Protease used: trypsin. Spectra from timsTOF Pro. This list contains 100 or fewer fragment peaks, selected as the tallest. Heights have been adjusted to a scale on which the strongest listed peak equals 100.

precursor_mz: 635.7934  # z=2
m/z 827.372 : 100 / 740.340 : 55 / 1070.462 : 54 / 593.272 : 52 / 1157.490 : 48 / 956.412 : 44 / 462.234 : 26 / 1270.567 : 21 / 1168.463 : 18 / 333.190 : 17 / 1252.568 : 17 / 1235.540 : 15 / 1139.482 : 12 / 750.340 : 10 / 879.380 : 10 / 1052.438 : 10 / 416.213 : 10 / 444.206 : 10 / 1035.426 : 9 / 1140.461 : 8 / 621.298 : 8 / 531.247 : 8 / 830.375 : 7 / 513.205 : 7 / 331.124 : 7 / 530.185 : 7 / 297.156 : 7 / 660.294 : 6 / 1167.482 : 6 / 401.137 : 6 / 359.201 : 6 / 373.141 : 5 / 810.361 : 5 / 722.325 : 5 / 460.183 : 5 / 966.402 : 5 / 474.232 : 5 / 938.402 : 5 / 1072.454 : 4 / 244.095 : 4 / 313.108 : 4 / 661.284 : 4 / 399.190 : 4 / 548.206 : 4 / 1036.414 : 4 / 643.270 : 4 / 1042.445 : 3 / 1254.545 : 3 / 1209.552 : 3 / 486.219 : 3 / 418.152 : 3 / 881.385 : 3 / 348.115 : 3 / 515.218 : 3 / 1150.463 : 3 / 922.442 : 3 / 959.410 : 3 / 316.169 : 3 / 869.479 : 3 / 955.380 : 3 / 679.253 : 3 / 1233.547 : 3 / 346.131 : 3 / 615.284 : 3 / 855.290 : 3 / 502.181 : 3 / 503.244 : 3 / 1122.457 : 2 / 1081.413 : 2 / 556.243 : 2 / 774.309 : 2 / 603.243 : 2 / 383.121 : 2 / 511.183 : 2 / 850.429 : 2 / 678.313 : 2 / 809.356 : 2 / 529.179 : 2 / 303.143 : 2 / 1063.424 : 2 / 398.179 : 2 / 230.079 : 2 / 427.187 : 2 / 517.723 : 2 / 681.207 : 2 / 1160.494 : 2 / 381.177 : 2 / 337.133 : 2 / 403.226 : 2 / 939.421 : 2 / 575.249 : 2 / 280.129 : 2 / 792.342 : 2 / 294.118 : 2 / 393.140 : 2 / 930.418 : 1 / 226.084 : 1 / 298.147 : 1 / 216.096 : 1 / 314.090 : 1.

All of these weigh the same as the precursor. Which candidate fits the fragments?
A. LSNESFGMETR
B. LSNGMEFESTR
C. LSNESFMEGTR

C - LSNESFMEGTR.

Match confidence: 99%
Assignments:
y7	827.372
y6	740.340
y9	1070.462
y5	593.272
y10	1157.490
y8	956.412
y4	462.234
y3	333.190
y10-H2O	1139.482
y9-H2O	1052.438
a4	416.213
b4	444.206
y10-NH3	1140.461
b5	531.247
int(SNE)	331.124
b3-H2O	297.156
b6-H2O	660.294
y7-NH3	810.361
y6-H2O	722.325
b8	938.402
int(NE)	244.095
b6-NH3	661.284
b6	678.313
b7	809.356
b4-NH3	427.187
int(NE-H2O)	226.084
Probably co-isolated: DNYEEFDPSR (2+, m/z 636.26): b2 230.079, b3 393.140, y4 474.232, y5 621.298, y6 750.340